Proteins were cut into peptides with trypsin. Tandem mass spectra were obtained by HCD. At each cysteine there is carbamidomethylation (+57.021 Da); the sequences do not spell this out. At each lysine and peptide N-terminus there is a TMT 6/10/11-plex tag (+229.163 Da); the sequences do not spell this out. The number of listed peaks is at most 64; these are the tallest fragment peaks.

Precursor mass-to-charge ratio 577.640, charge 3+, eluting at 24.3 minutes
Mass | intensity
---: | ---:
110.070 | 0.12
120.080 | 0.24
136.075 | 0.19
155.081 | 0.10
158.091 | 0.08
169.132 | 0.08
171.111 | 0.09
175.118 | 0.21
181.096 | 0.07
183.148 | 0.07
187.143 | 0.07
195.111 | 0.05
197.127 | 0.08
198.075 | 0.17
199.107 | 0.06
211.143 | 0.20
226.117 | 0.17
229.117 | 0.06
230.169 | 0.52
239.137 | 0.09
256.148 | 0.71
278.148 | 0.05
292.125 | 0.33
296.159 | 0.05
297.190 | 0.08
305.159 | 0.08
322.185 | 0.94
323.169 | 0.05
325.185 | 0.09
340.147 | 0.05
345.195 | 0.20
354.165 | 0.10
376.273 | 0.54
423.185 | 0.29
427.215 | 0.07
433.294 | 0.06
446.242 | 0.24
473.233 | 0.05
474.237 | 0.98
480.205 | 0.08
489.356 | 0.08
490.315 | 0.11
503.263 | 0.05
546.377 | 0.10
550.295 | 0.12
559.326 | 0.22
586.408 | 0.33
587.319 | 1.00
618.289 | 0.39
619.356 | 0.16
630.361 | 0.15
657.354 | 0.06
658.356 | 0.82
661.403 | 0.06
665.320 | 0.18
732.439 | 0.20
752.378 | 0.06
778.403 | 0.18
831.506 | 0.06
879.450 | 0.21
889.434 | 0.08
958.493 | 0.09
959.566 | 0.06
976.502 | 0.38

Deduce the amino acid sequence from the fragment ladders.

The precursor appears at m/z 577.640 with charge 3+; its neutral mass is 1729.898 Da.

y series from the C-terminal end, starting value H2O + H+ (19.018):
y1 175.118: +156.100 = R
y2 322.185: +147.067 = F
y4 550.295: +228.110 = possibly D + L/I, or E + V, or M + P (order not shown)
y5 665.320: +115.025 = D
y6 778.403: +113.083 = L/I
y7 879.450: +101.047 = T
y8 976.502: +97.052 = P
Subtracting the last y ion from MH+: 754.40 = unidentified residues

From a start of one proton (1.007), the b ions read from the N-terminal end:
b1 345.195: +344.188 = D with the terminal +229.16
b2 474.237: +129.042 = E
b3 587.319: +113.082 = L/I
b4 658.356: +71.037 = A

b 658.356 plus y 976.502 differs from the neutral mass plus two protons by 97.05 = P

Reading, N- to C-terminus: DELAPPTLD[228.110]FR (unresolved stretches are given as masses). I and L are not distinguished.

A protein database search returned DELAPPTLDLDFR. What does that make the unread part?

- LD: calculated 228.111, observed 228.110
The peptide's calculated mass is 1729.909 Da.

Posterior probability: 99%
Matched peaks:
175.118: y1
322.185: y2
550.295: y4
665.320: y5
778.403: y6
879.450: y7
976.502: y8
345.195: b1
474.237: b2
587.319: b3
658.356: b4
158.091: y1-NH3
305.159: y2-NH3
958.493: y8-H2O
446.242: a2
559.326: a3
630.361: a4
171.111: internal PT-CO
181.096: internal PT-H2O
195.111: internal PP
199.107: internal PT
229.117: internal LD
278.148: internal PPT-H2O
296.159: internal PPT
427.215: internal PTLD
120.080: imm(F)
230.169: whole tag